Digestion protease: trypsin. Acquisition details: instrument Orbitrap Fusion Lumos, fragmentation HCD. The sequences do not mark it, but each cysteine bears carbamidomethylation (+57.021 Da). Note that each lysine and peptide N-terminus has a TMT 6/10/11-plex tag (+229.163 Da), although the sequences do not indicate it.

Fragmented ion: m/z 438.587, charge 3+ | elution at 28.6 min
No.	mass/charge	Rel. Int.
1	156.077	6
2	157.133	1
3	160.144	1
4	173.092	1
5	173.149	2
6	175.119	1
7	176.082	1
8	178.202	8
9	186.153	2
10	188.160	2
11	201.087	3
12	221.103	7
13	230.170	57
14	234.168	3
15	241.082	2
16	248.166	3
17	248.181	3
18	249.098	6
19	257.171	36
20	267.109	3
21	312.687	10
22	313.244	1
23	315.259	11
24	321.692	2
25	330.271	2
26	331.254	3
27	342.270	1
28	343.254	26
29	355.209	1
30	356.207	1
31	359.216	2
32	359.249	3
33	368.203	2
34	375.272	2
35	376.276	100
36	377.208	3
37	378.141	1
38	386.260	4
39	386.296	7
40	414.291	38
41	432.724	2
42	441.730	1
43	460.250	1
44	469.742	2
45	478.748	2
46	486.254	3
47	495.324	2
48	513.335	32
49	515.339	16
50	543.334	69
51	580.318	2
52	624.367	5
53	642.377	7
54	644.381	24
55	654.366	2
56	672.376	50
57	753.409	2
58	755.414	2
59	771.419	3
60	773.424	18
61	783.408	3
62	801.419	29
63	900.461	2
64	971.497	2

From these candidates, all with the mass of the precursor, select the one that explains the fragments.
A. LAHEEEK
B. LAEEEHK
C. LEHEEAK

Candidate B: LAEEEHK. Counting the matched b and y ions gives 7 for A, 15 for B and 5 for C.

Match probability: 99%
Labelled peaks: {"173.09": "int. AE-CO", "201.09": "int. AE", "230.17": "cleaved tag", "249.10": "int. EH-H2O", "257.17": "y2^2", "267.11": "int. EH", "312.69": "y3-H2O^2", "315.26": "a1", "321.69": "y3^2", "343.25": "b1", "359.25": "y1-NH3", "376.28": "y1", "377.21": "y4-H2O^2", "386.30": "a2", "414.29": "b2", "441.73": "y5-H2O^2", "469.74": "b6^2", "486.25": "y6^2", "495.32": "y2-H2O", "513.34": "y2", "515.34": "a3", "543.33": "b3", "624.37": "y3-H2O", "642.38": "y3", "644.38": "a4", "654.37": "b4-H2O", "672.38": "b4", "753.41": "y4-H2O", "771.42": "y4", "773.42": "a5", "783.41": "b5-H2O", "801.42": "b5", "900.46": "y5", "971.50": "y6"}